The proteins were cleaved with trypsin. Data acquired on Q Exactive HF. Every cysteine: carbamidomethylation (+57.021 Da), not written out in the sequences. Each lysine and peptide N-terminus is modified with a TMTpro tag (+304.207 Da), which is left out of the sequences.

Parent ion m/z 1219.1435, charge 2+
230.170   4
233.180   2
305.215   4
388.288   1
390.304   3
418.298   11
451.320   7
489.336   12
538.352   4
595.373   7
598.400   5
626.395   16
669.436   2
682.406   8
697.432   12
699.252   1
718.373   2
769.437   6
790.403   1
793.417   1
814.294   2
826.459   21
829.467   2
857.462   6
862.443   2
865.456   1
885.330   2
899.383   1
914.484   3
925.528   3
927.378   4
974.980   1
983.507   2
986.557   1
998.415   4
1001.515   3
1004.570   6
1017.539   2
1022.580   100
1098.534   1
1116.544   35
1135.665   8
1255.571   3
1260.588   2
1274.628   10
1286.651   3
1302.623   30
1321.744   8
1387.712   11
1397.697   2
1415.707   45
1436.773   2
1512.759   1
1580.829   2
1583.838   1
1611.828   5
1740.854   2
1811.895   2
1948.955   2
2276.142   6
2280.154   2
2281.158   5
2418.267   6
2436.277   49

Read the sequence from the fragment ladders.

The precursor appears at m/z 1219.1435 with charge 2+; its neutral mass is 2436.272 Da.

Here is the y series, read from the C-terminus and starting from water plus a proton (19.018):
y1 451.320: +432.302 = K(+304.21)
y2 538.352: +87.032 = S
y3 595.373: +57.021 = G
y4 682.406: +87.033 = S
y5 769.437: +87.031 = S
y6 826.459: +57.022 = G
y7 925.528: +99.069 = V
y8 1022.580: +97.052 = P
y9 1135.665: +113.085 = L/I
y10 1321.744: +186.079 = W
y11 1436.773: +115.029 = D
y13 1580.829: +144.056 = maybe G + S; order not shown
y14 1740.854: +160.025 = C(+57.02)
y15 1811.895: +71.041 = A
y16 1948.955: +137.060 = H
How far from the last y ion to MH+? 488.32 = maybe A + L/I, after taking off the terminal +304.21; order not shown

We read the b series from the N-terminus, starting from a proton (1.007):
b1 418.298: +417.291 = L/I with the terminal +304.21
b2 489.336: +71.038 = A
b3 626.395: +137.059 = H
b4 697.432: +71.037 = A
b5 857.462: +160.030 = C(+57.02)
b6 914.484: +57.022 = G
b7 1001.515: +87.031 = S
b8 1116.544: +115.029 = D
b9 1302.623: +186.079 = W
b10 1415.707: +113.084 = L/I
b11 1512.759: +97.052 = P
b12 1611.828: +99.069 = V

Assigned peptide LAHACGSDWIPVGSSGSK, theoretical mass 2436.272 Da. Note that the steps do not separate L from I.

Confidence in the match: confident, 99%
Assigned peaks:
- 451.320: y1
- 538.352: y2
- 595.373: y3
- 682.406: y4
- 769.437: y5
- 826.459: y6
- 925.528: y7
- 1022.580: y8
- 1135.665: y9
- 1321.744: y10
- 1436.773: y11
- 1580.829: y13
- 1740.854: y14
- 1811.895: y15
- 1948.955: y16
- 974.980: y16^2
- 418.298: b1
- 489.336: b2
- 626.395: b3
- 697.432: b4
- 857.462: b5
- 914.484: b6
- 1001.515: b7
- 1116.544: b8
- 1302.623: b9
- 1415.707: b10
- 1512.759: b11
- 1611.828: b12
- 1004.570: y8-H2O
- 983.507: b7-H2O
- 1098.534: b8-H2O
- 1397.697: b10-H2O
- 390.304: a1
- 598.400: a3
- 669.436: a4
- 829.467: a5
- 1274.628: a9
- 1387.712: a10
- 1583.838: a12
- 305.215: whole tag